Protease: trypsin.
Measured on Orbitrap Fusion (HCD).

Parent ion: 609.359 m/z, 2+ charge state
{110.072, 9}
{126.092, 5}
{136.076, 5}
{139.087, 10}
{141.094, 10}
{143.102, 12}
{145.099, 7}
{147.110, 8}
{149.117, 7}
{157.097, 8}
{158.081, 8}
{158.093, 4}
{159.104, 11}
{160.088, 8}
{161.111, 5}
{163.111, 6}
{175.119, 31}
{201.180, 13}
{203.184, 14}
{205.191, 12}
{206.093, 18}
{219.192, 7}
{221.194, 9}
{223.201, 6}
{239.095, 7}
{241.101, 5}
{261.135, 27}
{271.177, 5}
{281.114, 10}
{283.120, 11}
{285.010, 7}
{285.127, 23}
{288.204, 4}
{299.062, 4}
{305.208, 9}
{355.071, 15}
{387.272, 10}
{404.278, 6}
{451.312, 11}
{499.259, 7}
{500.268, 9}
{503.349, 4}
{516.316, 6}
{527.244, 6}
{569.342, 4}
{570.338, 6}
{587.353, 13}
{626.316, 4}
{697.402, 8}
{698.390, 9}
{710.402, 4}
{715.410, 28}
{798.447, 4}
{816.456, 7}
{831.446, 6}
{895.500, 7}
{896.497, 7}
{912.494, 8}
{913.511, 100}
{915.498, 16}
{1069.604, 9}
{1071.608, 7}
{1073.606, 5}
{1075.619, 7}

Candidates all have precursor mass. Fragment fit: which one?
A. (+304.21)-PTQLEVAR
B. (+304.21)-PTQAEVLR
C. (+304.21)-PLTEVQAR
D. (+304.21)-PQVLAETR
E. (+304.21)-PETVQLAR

B, i.e. (+304.21)-PTQAEVLR.

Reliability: 98%
Ions assigned:
* 158.093 = y1-NH3+
* 175.119 = y1+
* 271.177 = y2-NH3+
* 288.204 = y2+
* 387.272 = y3+
* 516.316 = y4+
* 569.342 = y5-H2O+
* 587.353 = y5+
* 697.402 = y6-H2O+
* 698.390 = y6-NH3+
* 715.410 = y6+
* 798.447 = y7-H2O+
* 816.456 = y7+
* 831.446 = b5+